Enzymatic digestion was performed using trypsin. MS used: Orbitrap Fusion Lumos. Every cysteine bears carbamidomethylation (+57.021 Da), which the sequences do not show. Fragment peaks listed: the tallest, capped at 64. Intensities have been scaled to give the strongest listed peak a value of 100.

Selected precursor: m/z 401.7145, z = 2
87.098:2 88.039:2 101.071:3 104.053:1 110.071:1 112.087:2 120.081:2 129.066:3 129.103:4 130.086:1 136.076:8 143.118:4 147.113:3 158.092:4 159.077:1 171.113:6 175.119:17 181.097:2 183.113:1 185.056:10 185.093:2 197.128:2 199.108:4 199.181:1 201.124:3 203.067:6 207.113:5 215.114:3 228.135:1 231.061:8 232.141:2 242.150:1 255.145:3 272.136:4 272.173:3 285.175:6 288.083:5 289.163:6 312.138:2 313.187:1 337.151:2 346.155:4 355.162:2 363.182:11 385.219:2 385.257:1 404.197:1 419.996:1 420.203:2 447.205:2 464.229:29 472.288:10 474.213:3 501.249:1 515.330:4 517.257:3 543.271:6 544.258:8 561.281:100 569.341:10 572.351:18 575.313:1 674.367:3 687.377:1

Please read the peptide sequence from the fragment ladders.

The neutral mass of the precursor (m/z 401.7145, 2+) is 801.414 Da.

y series, read from the C-terminus, starting from water plus a proton (19.018):
y1 175.119: +156.101 = R
y2 232.141: +57.022 = G
y3 363.182: +131.041 = M
y4 464.229: +101.047 = T
y5 561.281: +97.052 = P
y6 674.367: +113.086 = L/I
The gap from the last y ion to the whole peptide (MH+) is 128.05, which corresponds to maybe Q, or A + G; order not shown

b series, N-terminal end first, starting from the mass of a proton (1.007):
b 129.066: +128.059 = maybe Q, or A + G; order not shown
b 242.150: +113.084 = L/I

Putting the steps together: <128.059>LPTMGR. This is not a full sequence. Each L may be isoleucine.

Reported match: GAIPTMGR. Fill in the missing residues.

The gap of 128.059 is GA, calculated 128.059.
Calculated mass 801.417 Da; observed 801.414 Da.

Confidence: 99%
Annotation: 175.119: y1; 232.141: y2; 363.182: y3; 464.229: y4; 561.281: y5; 674.367: y6; 129.066: b2; 242.150: b3; 158.092: y1-NH3; 215.114: y2-NH3; 346.155: y3-NH3; 447.205: y4-NH3; 543.271: y5-H2O; 544.258: y5-NH3; 272.136: y5-H2O^2; 101.071: a2; 171.113: int. PT-CO; 181.097: int. PT-H2O; 199.108: int. PT; 104.053: imm. M; 112.087: imm. R-NH3